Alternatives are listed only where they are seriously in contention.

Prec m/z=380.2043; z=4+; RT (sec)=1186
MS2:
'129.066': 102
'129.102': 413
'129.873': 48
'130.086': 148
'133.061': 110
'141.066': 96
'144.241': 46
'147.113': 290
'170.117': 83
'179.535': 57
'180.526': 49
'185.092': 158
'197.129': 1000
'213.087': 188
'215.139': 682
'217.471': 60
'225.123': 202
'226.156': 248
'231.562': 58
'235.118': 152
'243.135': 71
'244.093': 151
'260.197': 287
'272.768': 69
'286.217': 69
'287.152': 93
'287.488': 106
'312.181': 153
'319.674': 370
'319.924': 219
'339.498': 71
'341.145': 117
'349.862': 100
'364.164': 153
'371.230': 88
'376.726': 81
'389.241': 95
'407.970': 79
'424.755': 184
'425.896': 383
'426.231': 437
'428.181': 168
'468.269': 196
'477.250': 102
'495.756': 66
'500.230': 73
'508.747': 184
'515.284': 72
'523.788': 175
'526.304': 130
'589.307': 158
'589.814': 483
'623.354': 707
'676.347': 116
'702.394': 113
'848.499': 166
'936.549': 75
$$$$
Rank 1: ELPDQSPKPHEIK - confident
PTMs: none
Elemental formula: C67H108N18O22
Precursor mass error: -0.3 ppm
Intensity explained: 72%
Source protein: Quinone oxidoreductase 1 (qorA, A0A0D8FQQ3)
Order taken from the database: E1-L2, D4-Q5, P7-K8
Annotation: 623.354 y5; 215.139 a2; 589.814 y10(2+); 426.231 y11(3+) M+1; 129.102 y1-18; 425.896 y11(3+); 319.674 y11(4+); 147.113 y1; 260.197 y2; 226.156 int. PK; 319.924 y11(4+) M+1; 225.123 b2-18; 468.269 y8(2+); 213.087 int. PD; 424.755 y7(2+); 523.788 y9-17(2+); 428.181 int. PDQS; 848.499 y7; 185.092 int. SP; 589.307 int. PKPHE; 312.181 y5(2+); 364.164 int. PHE; 235.118 int. PH; 244.093 int. DQ; 130.086 y1-17; 526.304 y4; 341.145 int. PDQ; 702.394 int. PKPHEI; 477.250 int. PHEI; 389.241 y3; 371.230 y3-18; 243.135 b2

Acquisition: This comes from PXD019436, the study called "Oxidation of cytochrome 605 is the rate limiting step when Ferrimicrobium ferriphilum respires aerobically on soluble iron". The sample was prepared from Ferrimicrobium acidiphilum DSM 19497. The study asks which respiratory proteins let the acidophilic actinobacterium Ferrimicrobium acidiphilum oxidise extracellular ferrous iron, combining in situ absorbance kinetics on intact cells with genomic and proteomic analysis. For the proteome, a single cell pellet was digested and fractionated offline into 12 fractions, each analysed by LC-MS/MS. Conditions of this sample: strain: DSM 19497; material: cells. The protein sample was treated with trypsin for digestion. The instrument in this experiment was Orbitrap Fusion; ions were fragmented by HCD.